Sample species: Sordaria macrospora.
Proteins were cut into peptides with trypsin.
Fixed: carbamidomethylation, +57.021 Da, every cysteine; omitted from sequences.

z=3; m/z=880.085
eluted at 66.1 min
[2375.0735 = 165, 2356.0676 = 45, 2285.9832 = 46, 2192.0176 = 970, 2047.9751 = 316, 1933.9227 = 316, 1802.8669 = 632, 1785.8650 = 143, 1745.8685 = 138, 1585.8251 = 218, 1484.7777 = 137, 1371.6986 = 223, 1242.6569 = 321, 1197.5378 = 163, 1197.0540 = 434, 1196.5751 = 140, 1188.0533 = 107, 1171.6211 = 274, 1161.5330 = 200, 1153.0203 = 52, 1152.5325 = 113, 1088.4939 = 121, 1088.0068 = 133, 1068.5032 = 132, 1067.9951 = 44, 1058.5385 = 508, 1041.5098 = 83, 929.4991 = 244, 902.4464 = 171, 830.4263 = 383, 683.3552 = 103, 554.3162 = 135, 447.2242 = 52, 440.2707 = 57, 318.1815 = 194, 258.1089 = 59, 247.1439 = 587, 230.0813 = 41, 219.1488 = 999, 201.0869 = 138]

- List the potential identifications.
  FVAEGSNMGCTLEAIEVFENHRK
Reliability: very high

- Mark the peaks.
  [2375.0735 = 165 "y21-NH3", 2356.0676 = 45 "unassigned", 2285.9832 = 46 "unassigned", 2192.0176 = 970 "y19", 2047.9751 = 316 "y17", 1933.9227 = 316 "y16", 1802.8669 = 632 "y15", 1785.8650 = 143 "y15-NH3", 1745.8685 = 138 "y14", 1585.8251 = 218 "y13", 1484.7777 = 137 "y12", 1371.6986 = 223 "y11", 1242.6569 = 321 "y10", 1197.5378 = 163 "unassigned", 1197.0540 = 434 "unassigned", 1196.5751 = 140 "unassigned", 1188.0533 = 107 "y21-NH3(2+)", 1171.6211 = 274 "y9", 1161.5330 = 200 "unassigned", 1153.0203 = 52 "unassigned", 1152.5325 = 113 "y20-NH3(2+)", 1088.4939 = 121 "unassigned", 1088.0068 = 133 "y19-NH3(2+)", 1068.5032 = 132 "unassigned", 1067.9951 = 44 "y18(2+)", 1058.5385 = 508 "y8", 1041.5098 = 83 "y8-NH3", 929.4991 = 244 "y7", 902.4464 = 171 "unassigned", 830.4263 = 383 "y6", 683.3552 = 103 "y5", 554.3162 = 135 "y4", 447.2242 = 52 "b4", 440.2707 = 57 "y3", 318.1815 = 194 "b3", 258.1089 = 59 "internal-AEG", 247.1439 = 587 "b2", 230.0813 = 41 "unassigned", 219.1488 = 999 "a2", 201.0869 = 138 "internal-AE"]

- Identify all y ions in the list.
  y3, y4, y5, y6, y7, y8, y9, y10, y11, y12, y13, y14, y15, y16, y17, y18 and y19.

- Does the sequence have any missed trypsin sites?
  Missed sites: 1, after R22.

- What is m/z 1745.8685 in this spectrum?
  Identity of m/z 1745.8685: y14 - the last 14 residues (CTLEAIEVFENHRK), charge 1+.

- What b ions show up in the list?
  b2, b3 and b4.